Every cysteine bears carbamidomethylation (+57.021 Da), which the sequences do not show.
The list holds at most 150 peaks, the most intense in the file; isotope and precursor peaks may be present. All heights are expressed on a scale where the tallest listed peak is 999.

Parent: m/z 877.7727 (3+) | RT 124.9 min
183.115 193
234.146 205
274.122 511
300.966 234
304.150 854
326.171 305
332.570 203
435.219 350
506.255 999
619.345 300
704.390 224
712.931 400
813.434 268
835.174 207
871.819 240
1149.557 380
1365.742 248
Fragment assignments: {"234.15": "y2", "435.22": "y4", "506.26": "y5", "619.35": "y6", "1149.56": "y10", "274.12": "b2", "326.17": "int(PVE)"}
Rank 1: ICPVETLVEEAIQCAEK(+42.01)IASNSK
Estimated probability: 90%
Explained intensity: 50%
Protein's organism: Homo sapiens
Measured neutral mass: 2630.296 Da
Order taken from the database: I1-C2, P3-Q13, C14-K17, S20-N21, S22-K23

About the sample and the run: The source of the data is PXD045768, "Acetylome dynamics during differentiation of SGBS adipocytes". The sample is from Homo sapiens. The sample: strain: SGBS; material: differentiating adipocytes (cells); treatment: adipogenic differentiation; extract: acetyl-lysine immunoaffinity enriched peptides. The enzyme used for digestion was trypsin. For these measurements the instrument was Q Exactive HF.